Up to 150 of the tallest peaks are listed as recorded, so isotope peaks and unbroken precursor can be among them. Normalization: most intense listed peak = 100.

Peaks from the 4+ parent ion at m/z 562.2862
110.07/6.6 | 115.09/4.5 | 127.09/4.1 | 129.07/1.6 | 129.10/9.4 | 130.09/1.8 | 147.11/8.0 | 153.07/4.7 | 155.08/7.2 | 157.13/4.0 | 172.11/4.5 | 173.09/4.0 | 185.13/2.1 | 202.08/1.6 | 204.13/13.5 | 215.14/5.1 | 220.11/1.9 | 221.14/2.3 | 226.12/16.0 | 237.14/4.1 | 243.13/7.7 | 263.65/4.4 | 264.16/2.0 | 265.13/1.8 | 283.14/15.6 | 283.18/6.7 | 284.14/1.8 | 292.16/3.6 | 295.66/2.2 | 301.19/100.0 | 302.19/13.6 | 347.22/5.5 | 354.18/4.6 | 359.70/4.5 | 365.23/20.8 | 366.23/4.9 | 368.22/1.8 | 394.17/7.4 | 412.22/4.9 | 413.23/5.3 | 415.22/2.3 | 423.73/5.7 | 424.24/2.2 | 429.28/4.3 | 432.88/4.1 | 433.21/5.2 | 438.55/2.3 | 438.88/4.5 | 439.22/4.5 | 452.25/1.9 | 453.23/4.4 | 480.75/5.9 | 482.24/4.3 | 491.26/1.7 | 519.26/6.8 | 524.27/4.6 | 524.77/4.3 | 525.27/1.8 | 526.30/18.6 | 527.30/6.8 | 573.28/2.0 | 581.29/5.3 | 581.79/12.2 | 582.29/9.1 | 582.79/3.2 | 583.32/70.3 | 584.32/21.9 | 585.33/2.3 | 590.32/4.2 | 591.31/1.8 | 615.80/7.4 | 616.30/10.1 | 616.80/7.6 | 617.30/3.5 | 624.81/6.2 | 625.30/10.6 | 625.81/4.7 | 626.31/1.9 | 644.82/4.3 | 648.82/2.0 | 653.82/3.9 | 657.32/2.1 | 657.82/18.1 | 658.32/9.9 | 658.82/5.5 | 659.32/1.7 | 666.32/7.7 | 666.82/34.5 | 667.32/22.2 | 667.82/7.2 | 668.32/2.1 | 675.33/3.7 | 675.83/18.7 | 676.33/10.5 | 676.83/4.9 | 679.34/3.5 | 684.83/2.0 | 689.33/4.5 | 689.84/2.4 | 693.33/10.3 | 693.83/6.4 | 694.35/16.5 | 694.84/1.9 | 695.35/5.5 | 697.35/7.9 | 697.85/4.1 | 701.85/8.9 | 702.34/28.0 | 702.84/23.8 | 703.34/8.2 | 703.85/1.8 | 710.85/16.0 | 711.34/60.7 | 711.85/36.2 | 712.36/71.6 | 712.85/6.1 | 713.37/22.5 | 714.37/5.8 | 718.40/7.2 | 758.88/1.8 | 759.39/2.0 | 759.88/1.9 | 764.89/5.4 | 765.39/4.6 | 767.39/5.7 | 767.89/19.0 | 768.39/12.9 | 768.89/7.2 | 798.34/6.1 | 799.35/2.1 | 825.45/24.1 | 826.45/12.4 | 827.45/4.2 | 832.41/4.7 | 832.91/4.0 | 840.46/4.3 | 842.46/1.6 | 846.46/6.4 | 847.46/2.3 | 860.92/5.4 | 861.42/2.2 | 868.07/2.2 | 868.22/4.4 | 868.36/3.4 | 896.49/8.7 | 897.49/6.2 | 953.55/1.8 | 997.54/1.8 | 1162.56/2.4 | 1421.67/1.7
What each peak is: y3 = 301.19, y7 = 712.36, y6 = 583.32, b16++ = 711.34, b16++ M+1 = 711.85, b15-H2O++ = 666.82, b16-H2O++ = 702.34, y8 = 825.45, b16-H2O++ M+1 = 702.84, y7 M+1 = 713.37, b15-H2O++ M+1 = 667.32, y6 M+1 = 584.32, b3 = 365.23, b17++ = 767.89, b15++ = 675.83, y5 = 526.30, y7-H2O = 694.35, int. PQ = 226.12, int. GPQ = 283.14, y3 M+1 = 302.19, y2 = 204.13, b17++ M+1 = 768.39, y8 M+1 = 826.45, b13++ = 581.79, b14++ = 625.30, b15++ M+1 = 676.33, b14-H2O++ = 616.30, y1-H2O = 129.10, b13++ M+1 = 582.29, y9 = 896.49, b16-H2O++ M+2 = 703.34, y1 = 147.11, int. LE = 243.13, b14-H2O++ M+1 = 616.80, b15-H2O++ M+2 = 667.82, b17++ M+2 = 768.89, int. PG = 155.08, b8 = 718.40, y5 M+1 = 527.30, y3-H2O = 283.18, imm. H = 110.07, b9 = 846.46, y9 M+1 = 897.49, b11++ = 480.75, y7 M+2 = 714.37, b9++ = 423.73, y7-H2O M+1 = 695.35, b3-H2O = 347.22, b19++ = 860.92, y8++ = 413.23, int. LE-CO = 215.14, b15++ M+2 = 676.83, y4-NH3 = 412.22, b3 M+1 = 366.23, b14++ M+1 = 625.81, b18++ = 832.41, b12++ = 524.27, int. PGAGA = 354.18, b8++ = 359.70, y5++ = 263.65, b12++ M+1 = 524.77, int. PGAGAQ = 482.24, int. VH = 237.14, int. PG-CO = 127.09, int. TA = 173.09, int. AL-CO = 157.13, y6++ = 292.16, b13++ M+2 = 582.79, b13 = 1162.56, b9-NH3++ = 415.22, b9 M+1 = 847.46, y6 M+2 = 585.33, b19++ M+1 = 861.42, b9++ M+1 = 424.24, int. AL = 185.13, b15-H2O++ M+3 = 668.32, y5++ M+1 = 264.16, b17-H2O++ M+1 = 759.39, b10++ = 452.25, b14++ M+2 = 626.31, b17-H2O++ = 758.88, b12++ M+2 = 525.27, y1-NH3 = 130.09, b16-H2O++ M+3 = 703.85, int. GPQ M+1 = 284.14, y10 = 997.54, int. GGS = 202.08, int. GA = 129.07
Candidates, best first:
1. KVHPGAGAQGGSN(deam)STALEGPQPGK: very strong, 99%
Theoretical neutral mass: 2245.1087 Da | Precursor mass error: +3.1 ppm | Protein: Visual system homeobox 1 (VSX1, Q9NZR4) | Precursor neutral mass: 2245.116 Da

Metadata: The sample analysed here came from Homo sapiens. Proteolysis: trypsin. Precursors were fragmented using HCD.